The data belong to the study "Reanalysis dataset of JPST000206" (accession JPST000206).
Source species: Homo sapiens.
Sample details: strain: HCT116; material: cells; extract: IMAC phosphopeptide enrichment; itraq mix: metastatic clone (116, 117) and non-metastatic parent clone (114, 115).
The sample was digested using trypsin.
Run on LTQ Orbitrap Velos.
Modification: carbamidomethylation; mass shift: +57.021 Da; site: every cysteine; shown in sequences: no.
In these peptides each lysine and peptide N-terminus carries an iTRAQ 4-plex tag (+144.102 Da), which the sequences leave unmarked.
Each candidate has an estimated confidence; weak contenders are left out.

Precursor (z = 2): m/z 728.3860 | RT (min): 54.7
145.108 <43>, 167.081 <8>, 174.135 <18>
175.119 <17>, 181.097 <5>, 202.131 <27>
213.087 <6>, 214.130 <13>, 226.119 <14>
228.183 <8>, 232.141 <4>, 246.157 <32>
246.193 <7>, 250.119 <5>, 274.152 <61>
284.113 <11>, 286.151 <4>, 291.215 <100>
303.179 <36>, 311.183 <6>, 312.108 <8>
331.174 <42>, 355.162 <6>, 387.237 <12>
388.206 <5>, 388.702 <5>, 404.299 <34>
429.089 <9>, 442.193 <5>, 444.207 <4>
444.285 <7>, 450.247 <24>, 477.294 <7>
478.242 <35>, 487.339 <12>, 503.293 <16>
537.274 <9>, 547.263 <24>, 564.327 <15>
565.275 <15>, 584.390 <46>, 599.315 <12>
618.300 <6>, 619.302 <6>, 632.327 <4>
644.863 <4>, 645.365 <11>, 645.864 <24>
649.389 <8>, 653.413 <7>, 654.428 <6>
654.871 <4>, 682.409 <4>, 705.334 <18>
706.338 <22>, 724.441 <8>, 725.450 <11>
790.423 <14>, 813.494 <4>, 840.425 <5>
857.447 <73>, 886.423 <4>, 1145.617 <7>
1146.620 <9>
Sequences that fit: {"ELPDPQESIQR": "probable"}
Modified residues: only the fixed ones | Elemental formula: C59[13C]3H102N17[15N]O22 | Bond coverage: 6 of 10 | Protein match: Serotransferrin (TF, Q29443) | Position in protein: 156-166
Labelled peaks: intact tag (145.108); y1 (175.119); a1 (246.157); b1 (274.152); y2-NH3 (286.151); y2 (303.179); int. PQE (355.162); b2 (387.237); int. PQES (442.193); y4 (503.293); b4 (599.315); y7-NH3 (840.425); y7 (857.447)